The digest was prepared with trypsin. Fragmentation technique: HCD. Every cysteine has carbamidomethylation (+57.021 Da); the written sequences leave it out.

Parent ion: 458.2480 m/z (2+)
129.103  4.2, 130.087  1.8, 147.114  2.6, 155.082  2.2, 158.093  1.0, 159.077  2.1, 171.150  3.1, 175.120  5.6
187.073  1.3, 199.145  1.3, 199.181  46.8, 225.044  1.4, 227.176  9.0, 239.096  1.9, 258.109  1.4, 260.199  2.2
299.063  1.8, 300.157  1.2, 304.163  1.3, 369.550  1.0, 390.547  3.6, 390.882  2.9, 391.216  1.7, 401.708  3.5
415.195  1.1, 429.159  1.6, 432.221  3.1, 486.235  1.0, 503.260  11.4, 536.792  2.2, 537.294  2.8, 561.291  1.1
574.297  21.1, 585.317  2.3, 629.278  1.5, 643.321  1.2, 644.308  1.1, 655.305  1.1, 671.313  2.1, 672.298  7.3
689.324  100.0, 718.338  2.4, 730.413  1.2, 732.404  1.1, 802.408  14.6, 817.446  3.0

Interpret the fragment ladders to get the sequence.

The precursor's neutral mass is 914.481 Da, given m/z 458.2480 and charge 2+.

Starting from water plus a proton (19.018), the y series reads from the C-terminus:
y1 175.120: +156.102 = R
y2 304.163: +129.043 = E
y3 432.221: +128.058 = Q
y4 503.260: +71.039 = A
y5 574.297: +71.037 = A
y6 689.324: +115.027 = maybe D
y7 802.408: +113.084 = L/I
Last y ion to MH+: 113.08 = L/I

Reading, N- to C-terminus: LL{115.027}AAQER (unresolved stretches are given as masses). I and L are not distinguished.

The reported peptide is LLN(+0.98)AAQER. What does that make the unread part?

- N(+0.98): calculated 115.027, observed 115.027
Calculated mass 914.482 Da; observed 914.481 Da.

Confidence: 99%
Fragment matches:
  158.09 y1-NH3
  159.08 N(+0.98)A-CO internal
  175.12 y1
  187.07 N(+0.98)A internal
  199.18 a2
  227.18 b2
  258.11 QE internal
  300.16 LN(+0.98)A internal
  304.16 y2
  401.71 y7^2
  415.20 y3-NH3
  432.22 y3
  486.24 y4-NH3
  503.26 y4
  574.30 y5
  671.31 y6-H2O
  672.30 y6-NH3
  689.32 y6
  802.41 y7